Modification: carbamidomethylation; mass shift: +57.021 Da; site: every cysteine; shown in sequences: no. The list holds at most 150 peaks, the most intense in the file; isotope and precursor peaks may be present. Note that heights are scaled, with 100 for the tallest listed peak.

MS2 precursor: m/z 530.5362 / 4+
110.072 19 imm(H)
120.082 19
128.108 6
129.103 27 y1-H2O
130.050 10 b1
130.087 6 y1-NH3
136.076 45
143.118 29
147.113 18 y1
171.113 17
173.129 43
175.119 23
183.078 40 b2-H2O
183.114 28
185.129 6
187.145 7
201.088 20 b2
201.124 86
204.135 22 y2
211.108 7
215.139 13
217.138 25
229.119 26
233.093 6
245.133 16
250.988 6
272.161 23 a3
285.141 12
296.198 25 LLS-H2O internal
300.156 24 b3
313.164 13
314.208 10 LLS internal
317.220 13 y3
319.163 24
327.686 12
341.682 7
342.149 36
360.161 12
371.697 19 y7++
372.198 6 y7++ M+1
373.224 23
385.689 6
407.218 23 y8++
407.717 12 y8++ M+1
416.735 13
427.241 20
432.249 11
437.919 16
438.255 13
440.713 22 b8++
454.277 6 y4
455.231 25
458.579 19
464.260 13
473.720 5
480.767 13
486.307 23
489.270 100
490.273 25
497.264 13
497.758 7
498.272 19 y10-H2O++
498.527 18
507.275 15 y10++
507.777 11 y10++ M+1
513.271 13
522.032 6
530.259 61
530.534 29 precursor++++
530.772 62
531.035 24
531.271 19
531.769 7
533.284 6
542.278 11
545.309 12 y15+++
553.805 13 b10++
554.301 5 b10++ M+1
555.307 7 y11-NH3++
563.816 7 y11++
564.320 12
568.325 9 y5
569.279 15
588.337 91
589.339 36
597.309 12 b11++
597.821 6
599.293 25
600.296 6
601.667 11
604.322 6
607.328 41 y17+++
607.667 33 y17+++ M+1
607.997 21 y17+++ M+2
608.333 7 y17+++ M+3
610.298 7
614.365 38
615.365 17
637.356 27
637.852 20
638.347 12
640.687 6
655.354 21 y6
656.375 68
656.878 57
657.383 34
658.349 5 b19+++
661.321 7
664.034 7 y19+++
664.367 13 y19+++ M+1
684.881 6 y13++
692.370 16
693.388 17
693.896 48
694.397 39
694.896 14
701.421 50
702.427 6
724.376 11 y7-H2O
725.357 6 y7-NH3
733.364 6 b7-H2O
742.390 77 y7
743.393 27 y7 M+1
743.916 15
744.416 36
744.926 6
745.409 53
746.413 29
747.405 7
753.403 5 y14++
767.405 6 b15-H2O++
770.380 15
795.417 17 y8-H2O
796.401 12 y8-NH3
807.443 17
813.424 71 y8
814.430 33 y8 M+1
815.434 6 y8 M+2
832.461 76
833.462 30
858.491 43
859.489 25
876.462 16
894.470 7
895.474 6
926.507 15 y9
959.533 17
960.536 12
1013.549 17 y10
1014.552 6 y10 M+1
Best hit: (+42.01)-SAVADKHELLSLASSNHLGK (99%)
Mods: acetylation on the N-terminus; Elemental formula: C91H151N27O31; Precursor mass error: +4.1 ppm; Bonds covered: 18 of 19; Measured neutral mass: 2118.116 Da

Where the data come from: Sample origin: Homo sapiens. The protease here was trypsin. Fragment ions were generated by HCD.